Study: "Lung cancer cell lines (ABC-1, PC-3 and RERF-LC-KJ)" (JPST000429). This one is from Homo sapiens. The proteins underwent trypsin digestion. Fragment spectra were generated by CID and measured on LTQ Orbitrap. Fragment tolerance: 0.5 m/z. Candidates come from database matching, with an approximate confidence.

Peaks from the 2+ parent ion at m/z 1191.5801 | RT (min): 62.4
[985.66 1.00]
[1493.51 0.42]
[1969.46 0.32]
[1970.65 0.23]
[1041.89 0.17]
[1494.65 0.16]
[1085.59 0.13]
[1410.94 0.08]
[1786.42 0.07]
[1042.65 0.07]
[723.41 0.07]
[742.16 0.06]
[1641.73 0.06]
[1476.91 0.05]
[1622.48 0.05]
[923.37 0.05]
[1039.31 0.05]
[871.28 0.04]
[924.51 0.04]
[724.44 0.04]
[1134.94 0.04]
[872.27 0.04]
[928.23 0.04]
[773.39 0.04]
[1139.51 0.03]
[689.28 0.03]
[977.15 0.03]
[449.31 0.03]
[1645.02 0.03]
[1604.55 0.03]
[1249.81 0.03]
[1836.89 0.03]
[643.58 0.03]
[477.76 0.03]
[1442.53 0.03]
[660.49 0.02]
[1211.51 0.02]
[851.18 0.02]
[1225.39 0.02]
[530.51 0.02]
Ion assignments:
mz,ion
723.41,y6
923.37,y8 +SL
1139.51,y10 +TD
1493.51,y13 +PQE
1622.48,y14 +E
1969.46,y17 +PSY
985.66,y17 2+
1041.89,y18 2+ +I
1085.59,y19 2+ +S
1134.94,y20 2+ +V
1604.55,y14-H2O
742.16,b7-H2O
871.28,b8-H2O
1225.39,b11-H2O
1442.53,b13-NH3
1641.73,b15-H2O
724.44,y6 isotope
1494.65,y13 isotope
1970.65,y17 isotope
Top candidate: LVSIPSYEPQETDSLSQMETK - 0.90
PTMs: none
Calculated mass: 2381.1308 Da
Matched intensity: 78%
Bond coverage: 9 of 20
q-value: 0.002
Organism: Homo sapiens
Neutral mass: 2381.146 Da
Peptide ends: one end was not made by the enzyme
Order not fixed by the main ion series: P5-Y7, P9-E11, T12-D13, S14-L15, S16-K21